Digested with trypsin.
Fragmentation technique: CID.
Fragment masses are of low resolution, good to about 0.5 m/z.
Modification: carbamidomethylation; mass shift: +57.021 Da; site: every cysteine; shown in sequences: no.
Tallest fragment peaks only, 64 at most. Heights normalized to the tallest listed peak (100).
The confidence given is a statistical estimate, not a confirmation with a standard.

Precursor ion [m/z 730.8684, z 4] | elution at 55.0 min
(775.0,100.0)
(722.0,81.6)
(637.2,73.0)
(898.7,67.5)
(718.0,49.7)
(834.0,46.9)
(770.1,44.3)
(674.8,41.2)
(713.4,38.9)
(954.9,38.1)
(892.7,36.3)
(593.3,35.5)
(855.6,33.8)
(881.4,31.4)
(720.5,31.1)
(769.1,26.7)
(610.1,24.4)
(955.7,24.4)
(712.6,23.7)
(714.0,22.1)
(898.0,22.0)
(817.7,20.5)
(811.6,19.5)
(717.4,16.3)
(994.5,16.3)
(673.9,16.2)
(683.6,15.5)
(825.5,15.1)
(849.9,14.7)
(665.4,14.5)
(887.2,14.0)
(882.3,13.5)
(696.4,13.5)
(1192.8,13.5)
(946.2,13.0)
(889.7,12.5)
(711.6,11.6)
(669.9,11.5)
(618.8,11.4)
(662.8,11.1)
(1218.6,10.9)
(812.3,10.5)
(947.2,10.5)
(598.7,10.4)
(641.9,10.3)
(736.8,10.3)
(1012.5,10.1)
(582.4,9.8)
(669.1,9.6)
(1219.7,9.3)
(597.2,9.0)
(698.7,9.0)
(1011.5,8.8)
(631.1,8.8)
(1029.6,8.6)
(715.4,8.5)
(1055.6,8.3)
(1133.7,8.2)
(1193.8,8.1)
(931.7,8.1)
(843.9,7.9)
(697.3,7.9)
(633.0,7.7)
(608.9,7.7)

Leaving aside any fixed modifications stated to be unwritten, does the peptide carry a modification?
Yes, namely a heavy SILAC label on K17, a heavy SILAC label on K21 and a heavy SILAC label on K25.

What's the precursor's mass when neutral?
A neutral mass of 2919.444 Da follows from (m/z − 1.00728) × 4.

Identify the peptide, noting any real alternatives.
QVENQDGQINQQVDNAK(+8)ENIK(+8)NNQK(+8)
Confidence in the match: 99%
Also possible: none close

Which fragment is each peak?
720.5: y(12)++
770.1: y(13)++
834.0: y(14)++
898.0: y(15)++
954.9: y(16)++
637.2: y(16)+++
1011.5: y(17)++
674.8: y(17)+++
775.0: y(20)+++
1012.5: b(9)
696.4: b(6)-H2O
881.4: b(8)-H2O
994.5: b(9)-H2O
855.6: y(22)+++ or b(15)++
882.3: b(8)-H2O isotope

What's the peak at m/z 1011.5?
m/z: 1011.5 | Ion: y(17)++ | Description: the last 17 residues (INQQVDNAKENIKNNQK), charge 2+

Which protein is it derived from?
Uncharacterized protein (NWMN_2332, A0A0H3KAC7), residues 111 to 135.

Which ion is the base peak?
m/z 775.0 represents y(20)+++, namely the last 20 residues (DGQINQQVDNAKENIKNNQK), charge 3+.

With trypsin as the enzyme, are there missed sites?
The peptide contains none.